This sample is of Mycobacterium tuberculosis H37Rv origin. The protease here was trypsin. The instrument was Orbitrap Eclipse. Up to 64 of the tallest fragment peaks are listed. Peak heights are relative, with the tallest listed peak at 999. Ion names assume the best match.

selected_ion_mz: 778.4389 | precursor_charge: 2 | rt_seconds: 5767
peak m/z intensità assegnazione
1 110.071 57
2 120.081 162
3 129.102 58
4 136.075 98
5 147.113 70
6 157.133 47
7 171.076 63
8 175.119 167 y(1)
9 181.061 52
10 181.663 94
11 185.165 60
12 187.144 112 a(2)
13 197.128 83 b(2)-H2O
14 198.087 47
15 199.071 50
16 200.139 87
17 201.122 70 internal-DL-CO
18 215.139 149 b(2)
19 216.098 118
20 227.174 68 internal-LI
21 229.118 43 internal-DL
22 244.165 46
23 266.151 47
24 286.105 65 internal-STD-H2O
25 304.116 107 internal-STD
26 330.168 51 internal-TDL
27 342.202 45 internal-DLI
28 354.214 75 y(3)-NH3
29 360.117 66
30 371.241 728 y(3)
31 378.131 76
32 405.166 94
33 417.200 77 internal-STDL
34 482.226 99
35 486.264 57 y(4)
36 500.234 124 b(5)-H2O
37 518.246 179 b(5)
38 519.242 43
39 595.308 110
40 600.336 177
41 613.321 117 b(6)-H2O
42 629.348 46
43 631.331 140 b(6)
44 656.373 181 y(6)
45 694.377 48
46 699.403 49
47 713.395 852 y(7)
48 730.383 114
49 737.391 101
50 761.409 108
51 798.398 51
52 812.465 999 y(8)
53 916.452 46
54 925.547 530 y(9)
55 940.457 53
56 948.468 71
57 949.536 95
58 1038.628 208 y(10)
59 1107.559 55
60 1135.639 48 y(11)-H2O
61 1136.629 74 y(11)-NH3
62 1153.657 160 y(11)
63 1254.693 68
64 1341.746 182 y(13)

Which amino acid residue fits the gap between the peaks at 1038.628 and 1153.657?
Taking the difference yields 115.029, in agreement with aspartate (D), residue mass 115.027.

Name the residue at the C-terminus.
Arginine, symbol R.

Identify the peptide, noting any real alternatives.
LTSTDLIVGGLDPVR (99%)